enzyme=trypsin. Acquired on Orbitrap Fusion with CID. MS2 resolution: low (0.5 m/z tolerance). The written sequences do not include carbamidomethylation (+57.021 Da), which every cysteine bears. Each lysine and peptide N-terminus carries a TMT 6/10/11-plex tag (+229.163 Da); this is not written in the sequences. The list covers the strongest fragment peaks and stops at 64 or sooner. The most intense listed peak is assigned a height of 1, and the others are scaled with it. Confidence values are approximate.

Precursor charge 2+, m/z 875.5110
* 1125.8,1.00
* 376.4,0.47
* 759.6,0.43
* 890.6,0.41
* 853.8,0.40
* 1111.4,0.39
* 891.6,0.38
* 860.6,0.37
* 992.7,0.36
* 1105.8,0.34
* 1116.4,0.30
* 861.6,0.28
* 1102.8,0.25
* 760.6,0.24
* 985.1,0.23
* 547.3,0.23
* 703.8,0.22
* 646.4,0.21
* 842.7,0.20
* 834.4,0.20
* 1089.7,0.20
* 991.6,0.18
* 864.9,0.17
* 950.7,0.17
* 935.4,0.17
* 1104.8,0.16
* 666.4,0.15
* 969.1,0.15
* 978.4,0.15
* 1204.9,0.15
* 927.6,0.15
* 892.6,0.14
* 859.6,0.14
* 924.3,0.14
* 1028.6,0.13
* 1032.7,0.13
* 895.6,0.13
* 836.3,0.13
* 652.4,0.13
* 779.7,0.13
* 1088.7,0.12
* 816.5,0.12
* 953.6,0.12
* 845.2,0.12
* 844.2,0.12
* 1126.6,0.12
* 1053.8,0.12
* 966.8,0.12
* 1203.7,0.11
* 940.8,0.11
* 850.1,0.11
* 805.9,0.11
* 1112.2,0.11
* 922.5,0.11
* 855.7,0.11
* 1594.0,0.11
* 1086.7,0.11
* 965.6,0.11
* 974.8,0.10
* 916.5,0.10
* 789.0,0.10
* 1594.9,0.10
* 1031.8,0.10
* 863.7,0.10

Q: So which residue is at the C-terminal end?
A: That is lysine (K).

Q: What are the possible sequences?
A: MWVLTPAAFAGK (confidence 0.99)

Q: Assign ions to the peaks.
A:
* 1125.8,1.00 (unknown)
* 376.4,0.47 (y1)
* 759.6,0.43 (b4)
* 890.6,0.41 (y7)
* 853.8,0.40 (unknown)
* 1111.4,0.39 (unknown)
* 891.6,0.38 (unknown)
* 860.6,0.37 (b5)
* 992.7,0.36 (unknown)
* 1105.8,0.34 (unknown)
* 1116.4,0.30 (unknown)
* 861.6,0.28 (unknown)
* 1102.8,0.25 (unknown)
* 760.6,0.24 (b4 isotope)
* 985.1,0.23 (unknown)
* 547.3,0.23 (b2)
* 703.8,0.22 (unknown)
* 646.4,0.21 (b3)
* 842.7,0.20 (unknown)
* 834.4,0.20 (unknown)
* 1089.7,0.20 (unknown)
* 991.6,0.18 (y8)
* 864.9,0.17 (unknown)
* 950.7,0.17 (unknown)
* 935.4,0.17 (unknown)
* 1104.8,0.16 (y9)
* 666.4,0.15 (unknown)
* 969.1,0.15 (unknown)
* 978.4,0.15 (unknown)
* 1204.9,0.15 (unknown)
* 927.6,0.15 (unknown)
* 892.6,0.14 (unknown)
* 859.6,0.14 (unknown)
* 924.3,0.14 (unknown)
* 1028.6,0.13 (b7)
* 1032.7,0.13 (unknown)
* 895.6,0.13 (unknown)
* 836.3,0.13 (unknown)
* 652.4,0.13 (unknown)
* 779.7,0.13 (unknown)
* 1088.7,0.12 (unknown)
* 816.5,0.12 (unknown)
* 953.6,0.12 (unknown)
* 845.2,0.12 (unknown)
* 844.2,0.12 (unknown)
* 1126.6,0.12 (unknown)
* 1053.8,0.12 (unknown)
* 966.8,0.12 (unknown)
* 1203.7,0.11 (y10)
* 940.8,0.11 (unknown)
* 850.1,0.11 (unknown)
* 805.9,0.11 (unknown)
* 1112.2,0.11 (unknown)
* 922.5,0.11 (unknown)
* 855.7,0.11 (unknown)
* 1594.0,0.11 (unknown)
* 1086.7,0.11 (y9-H2O)
* 965.6,0.11 (unknown)
* 974.8,0.10 (unknown)
* 916.5,0.10 (unknown)
* 789.0,0.10 (unknown)
* 1594.9,0.10 (unknown)
* 1031.8,0.10 (unknown)
* 863.7,0.10 (unknown)